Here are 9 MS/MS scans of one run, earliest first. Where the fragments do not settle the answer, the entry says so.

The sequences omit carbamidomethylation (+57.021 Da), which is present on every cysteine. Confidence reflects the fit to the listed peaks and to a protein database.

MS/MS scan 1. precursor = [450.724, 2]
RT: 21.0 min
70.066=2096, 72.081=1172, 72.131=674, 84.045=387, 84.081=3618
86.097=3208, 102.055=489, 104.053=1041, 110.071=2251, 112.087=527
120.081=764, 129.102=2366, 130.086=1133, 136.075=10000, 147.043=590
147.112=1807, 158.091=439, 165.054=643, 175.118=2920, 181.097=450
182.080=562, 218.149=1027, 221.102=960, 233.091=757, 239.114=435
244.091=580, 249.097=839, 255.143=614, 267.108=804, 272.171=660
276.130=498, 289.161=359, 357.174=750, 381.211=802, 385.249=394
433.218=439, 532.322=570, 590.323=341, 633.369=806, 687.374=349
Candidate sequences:
* YNELYAK, probability 0.95
What each peak is: 147.112: y1, 218.149: y2, 381.211: y3, 129.102: y1-H2O, 130.086: y1-NH3, 357.174: int(NEL), 84.045: imm E-H2O, 84.081: imm K-NH3, 86.097: imm L/I, 102.055: imm E, 136.075: imm Y

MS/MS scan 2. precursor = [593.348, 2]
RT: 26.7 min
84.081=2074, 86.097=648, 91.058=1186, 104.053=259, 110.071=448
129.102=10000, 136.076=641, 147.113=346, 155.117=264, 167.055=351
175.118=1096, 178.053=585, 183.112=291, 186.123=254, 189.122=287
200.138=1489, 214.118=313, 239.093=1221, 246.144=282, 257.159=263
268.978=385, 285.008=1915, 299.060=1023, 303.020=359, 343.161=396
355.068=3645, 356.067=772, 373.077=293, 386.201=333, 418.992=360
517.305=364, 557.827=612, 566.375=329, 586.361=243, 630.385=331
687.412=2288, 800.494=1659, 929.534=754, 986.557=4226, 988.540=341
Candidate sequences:
* AKGEIGIQTIR, probability 0.99
What each peak is: 175.118: y1, 517.305: y4, 630.385: y5, 687.412: y6, 800.494: y7, 929.534: y8, 986.557: y9, 557.827: y10 2+, 200.138: b2, 257.159: b3, 386.201: b4, 183.112: b2-NH3, 84.081: imm K-NH3, 86.097: imm L/I

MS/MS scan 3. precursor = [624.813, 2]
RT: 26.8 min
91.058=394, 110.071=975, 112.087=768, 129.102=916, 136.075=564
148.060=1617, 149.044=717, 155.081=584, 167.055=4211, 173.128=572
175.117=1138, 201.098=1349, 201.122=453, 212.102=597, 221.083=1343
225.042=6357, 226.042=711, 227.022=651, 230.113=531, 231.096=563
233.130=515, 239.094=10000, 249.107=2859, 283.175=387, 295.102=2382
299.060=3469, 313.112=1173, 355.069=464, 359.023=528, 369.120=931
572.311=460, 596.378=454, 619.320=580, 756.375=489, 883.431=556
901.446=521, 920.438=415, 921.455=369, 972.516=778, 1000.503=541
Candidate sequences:
* AGTVSRPMTVTE, probability 0.99
What each peak is: 148.060: y1, 249.107: y2, 920.438: y8, 230.113: b3, 572.311: b6, 901.446: b9, 231.096: y2-H2O, 212.102: b3-H2O, 883.431: b9-H2O, 112.087: imm R-NH3

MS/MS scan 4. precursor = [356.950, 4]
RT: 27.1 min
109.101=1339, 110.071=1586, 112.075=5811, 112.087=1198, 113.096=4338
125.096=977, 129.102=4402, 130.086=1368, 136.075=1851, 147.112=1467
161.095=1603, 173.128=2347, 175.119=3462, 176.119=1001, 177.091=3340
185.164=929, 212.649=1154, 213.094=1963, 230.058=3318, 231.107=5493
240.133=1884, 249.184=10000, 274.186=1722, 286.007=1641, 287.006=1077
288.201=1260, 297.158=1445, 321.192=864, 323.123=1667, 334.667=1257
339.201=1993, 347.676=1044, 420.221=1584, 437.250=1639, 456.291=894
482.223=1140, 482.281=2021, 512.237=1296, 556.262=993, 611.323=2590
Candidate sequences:
* EKVIGSSLEAHVR, probability 0.90
What each peak is: 175.119: y1, 274.186: y2, 482.281: y4, 611.323: y5, 297.158: y5-H2O 2+, 240.133: b2-H2O, 339.201: b3-H2O, 110.071: imm H, 112.087: imm R-NH3

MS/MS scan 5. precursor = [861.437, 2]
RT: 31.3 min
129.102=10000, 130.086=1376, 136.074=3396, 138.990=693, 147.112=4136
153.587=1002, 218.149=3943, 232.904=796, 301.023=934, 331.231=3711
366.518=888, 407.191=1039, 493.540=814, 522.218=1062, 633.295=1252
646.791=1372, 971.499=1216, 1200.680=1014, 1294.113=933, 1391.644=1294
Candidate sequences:
* YKDDKTNTYYVLAK, probability 0.90
What each peak is: 147.112: y1, 218.149: y2, 331.231: y3, 407.191: b3, 522.218: b4, 646.791: b10 2+, 1391.644: b11, 129.102: y1-H2O, 130.086: y1-NH3, 136.074: imm Y

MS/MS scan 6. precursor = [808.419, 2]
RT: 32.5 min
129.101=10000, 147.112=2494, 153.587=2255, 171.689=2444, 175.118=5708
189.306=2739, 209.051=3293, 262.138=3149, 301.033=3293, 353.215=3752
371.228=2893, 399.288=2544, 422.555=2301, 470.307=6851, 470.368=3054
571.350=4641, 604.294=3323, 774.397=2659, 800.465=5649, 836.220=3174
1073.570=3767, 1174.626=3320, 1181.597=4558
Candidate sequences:
* KIEPQM[+15.9949]VAVEVNDK, probability 0.90
What each peak is: 147.112: y1, 262.138: y2, 604.294: y5, 774.397: y7, 371.228: b3, 129.101: y1-H2O, 353.215: b3-H2O
Probable second peptide in the scan: SNQNTCITQTPVVR (2+, m/z 809.40): 175.118: y1, 470.307: y4, 800.465: y7, 1073.570: y9, 1174.626: y10

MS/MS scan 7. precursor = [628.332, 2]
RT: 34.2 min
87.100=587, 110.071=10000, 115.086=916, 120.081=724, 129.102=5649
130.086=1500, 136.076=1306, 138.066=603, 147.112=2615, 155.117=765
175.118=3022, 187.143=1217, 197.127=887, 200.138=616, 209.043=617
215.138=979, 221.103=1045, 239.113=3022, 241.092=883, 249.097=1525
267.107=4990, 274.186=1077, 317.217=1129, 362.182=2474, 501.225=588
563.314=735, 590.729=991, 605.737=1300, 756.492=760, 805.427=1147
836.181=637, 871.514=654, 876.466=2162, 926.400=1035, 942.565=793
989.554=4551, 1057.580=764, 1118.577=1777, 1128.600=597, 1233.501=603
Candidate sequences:
* HELAEIVSTTR, probability 0.99
What each peak is: 175.118: y1, 563.314: y5, 805.427: y7, 876.466: y8, 989.554: y9, 1118.577: y10, 267.107: b2, 249.097: b2-H2O, 362.182: b3-H2O, 239.113: a2, 110.071: imm H

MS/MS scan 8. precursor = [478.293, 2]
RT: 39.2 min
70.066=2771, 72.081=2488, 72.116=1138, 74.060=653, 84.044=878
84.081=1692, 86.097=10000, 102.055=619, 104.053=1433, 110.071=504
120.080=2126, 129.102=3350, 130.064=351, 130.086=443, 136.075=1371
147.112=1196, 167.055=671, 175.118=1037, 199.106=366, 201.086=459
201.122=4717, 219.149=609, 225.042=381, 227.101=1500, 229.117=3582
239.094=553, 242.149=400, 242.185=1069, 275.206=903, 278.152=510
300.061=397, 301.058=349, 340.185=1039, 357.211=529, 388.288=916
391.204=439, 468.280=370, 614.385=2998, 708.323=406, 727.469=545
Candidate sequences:
* DLIPELKK, probability 0.99
What each peak is: 147.112: y1, 275.206: y2, 388.288: y3, 614.385: y5, 727.469: y6, 229.117: b2, 129.102: y1-H2O, 130.086: y1-NH3, 201.122: a2, 199.106: int(PE-CO), 227.101: int(PE), 242.185: int(LK), 340.185: int(IPE), 468.280: int(PELK), 70.066: imm P, 84.044: imm E-H2O, 84.081: imm K-NH3, 86.097: imm L/I, 102.055: imm E

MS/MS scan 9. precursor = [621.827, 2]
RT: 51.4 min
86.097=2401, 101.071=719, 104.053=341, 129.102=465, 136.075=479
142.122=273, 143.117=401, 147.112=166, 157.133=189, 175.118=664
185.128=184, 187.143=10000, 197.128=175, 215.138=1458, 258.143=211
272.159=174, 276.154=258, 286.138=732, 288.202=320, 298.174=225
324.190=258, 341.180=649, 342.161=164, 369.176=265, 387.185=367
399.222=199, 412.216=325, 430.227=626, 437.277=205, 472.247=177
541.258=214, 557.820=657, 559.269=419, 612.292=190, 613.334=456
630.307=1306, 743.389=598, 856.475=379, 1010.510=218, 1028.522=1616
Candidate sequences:
* IAPECVAVDLR, probability 0.55
What each peak is: 175.118: y1, 288.202: y2, 185.128: b2, 157.133: a2, 86.097: imm L/I

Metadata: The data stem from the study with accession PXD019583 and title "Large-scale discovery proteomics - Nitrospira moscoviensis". Organism(s): Nitrospira moscoviensis. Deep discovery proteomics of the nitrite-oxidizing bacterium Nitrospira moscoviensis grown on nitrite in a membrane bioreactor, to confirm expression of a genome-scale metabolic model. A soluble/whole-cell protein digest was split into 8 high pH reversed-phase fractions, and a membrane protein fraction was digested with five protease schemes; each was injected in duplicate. Experimental condition: run type: fraction series; strain: M-1; genome: NZ_CP011801.1; material: cells; medium: NOB mineral salts medium with nitrite; setting: membrane bioreactor, steady state; extract: soluble protein fraction, high pH reversed-phase fractionated; fraction: high pH fraction 3. Digestion protease: trypsin. The peptides were measured on Q Exactive.